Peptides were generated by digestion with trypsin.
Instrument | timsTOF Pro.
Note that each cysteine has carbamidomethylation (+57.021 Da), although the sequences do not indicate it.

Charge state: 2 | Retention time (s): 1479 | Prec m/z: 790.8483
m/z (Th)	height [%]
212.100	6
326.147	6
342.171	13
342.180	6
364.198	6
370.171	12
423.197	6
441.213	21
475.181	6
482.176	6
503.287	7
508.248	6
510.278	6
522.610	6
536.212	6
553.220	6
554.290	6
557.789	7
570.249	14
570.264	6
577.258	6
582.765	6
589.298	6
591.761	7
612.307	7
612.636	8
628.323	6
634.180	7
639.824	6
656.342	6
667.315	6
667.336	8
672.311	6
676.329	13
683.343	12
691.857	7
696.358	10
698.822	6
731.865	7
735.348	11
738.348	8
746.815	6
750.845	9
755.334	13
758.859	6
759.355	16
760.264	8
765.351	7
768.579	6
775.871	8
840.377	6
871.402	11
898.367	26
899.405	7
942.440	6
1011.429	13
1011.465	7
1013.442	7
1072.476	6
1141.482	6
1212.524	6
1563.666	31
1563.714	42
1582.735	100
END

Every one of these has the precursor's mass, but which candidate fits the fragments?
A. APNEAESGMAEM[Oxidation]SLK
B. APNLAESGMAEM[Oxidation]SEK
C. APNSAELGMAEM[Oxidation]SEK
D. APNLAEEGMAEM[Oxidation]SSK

Which one? C, APNSAELGMAEM[Oxidation]SEK.

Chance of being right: 90%
Runners-up: APNSAELGM[Oxidation]AEMSEK | 10%
Fragment assignments for the leading candidate:
342.180 → a4
370.171 → b4
423.197 → b5-H2O
441.213 → b5
553.220 → b6-NH3
570.249 → b6
683.343 → b7
746.815 → y14-NH3(2+)
755.334 → y14(2+)
758.859 → parent-CH4SO(2+)
871.402 → b9
898.367 → y8
942.440 → b10
1011.465 → y9